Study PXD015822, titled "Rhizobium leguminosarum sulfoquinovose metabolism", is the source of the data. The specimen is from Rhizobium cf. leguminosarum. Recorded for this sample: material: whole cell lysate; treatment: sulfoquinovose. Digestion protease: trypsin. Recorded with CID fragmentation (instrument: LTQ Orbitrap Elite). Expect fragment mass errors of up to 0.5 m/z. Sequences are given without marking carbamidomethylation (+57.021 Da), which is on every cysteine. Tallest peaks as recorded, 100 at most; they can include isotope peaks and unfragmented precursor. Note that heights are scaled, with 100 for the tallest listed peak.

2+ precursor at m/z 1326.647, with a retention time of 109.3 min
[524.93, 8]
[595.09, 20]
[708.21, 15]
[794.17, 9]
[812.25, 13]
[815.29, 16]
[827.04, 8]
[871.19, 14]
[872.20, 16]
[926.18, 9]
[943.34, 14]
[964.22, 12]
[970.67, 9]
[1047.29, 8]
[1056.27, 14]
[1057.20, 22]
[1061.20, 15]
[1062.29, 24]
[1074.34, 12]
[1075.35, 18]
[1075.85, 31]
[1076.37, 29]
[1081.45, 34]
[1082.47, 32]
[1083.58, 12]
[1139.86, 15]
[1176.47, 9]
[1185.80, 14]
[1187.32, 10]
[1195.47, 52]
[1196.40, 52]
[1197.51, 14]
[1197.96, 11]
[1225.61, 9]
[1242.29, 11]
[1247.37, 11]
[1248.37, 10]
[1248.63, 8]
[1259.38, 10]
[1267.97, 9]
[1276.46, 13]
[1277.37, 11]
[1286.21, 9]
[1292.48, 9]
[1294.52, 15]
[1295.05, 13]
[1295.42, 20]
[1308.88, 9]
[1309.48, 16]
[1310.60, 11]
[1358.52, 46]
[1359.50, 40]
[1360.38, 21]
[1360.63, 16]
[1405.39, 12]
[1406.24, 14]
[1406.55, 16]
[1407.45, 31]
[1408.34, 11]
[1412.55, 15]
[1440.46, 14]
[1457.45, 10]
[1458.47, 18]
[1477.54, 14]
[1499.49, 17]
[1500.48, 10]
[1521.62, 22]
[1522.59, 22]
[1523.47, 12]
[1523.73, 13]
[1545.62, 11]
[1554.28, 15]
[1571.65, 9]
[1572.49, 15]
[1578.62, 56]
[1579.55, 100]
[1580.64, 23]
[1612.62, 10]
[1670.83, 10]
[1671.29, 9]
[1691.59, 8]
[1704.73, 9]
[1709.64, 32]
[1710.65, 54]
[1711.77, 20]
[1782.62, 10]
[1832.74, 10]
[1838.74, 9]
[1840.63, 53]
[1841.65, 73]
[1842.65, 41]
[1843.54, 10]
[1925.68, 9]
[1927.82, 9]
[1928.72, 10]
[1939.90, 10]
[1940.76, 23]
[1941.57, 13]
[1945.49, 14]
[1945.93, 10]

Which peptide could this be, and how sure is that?
TNDATPIVMMGYYNPIYIYGVEK
Estimated probability: 0.90
Lower-ranked matches: none

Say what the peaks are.
595.09  y5
708.21  y6
794.17  b8-H2O
812.25  b8
871.19  y7
926.18  b9-NH3
943.34  b9
1056.27  b10-H2O
1074.34  b10
1075.85  y18^2+
1081.45  y9
1195.47  y10
1276.46  b12-H2O
1294.52  b12
1358.52  y11
1359.50  y11 isotope
1440.46  b13-NH3
1457.45  b13
1521.62  y12
1522.59  y12 isotope
1571.65  b14
1578.62  y13
1709.64  y14
1840.63  y15
1841.65  y15 isotope
1939.90  y16

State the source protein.
Tryptophan synthase alpha chain (trpA, A0A154IR96, Rhizobium leguminosarum), residues 92 to 114; it is shared, with other genes numbering 1.

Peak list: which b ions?
b8, b9, b10, b12, b13 and b14.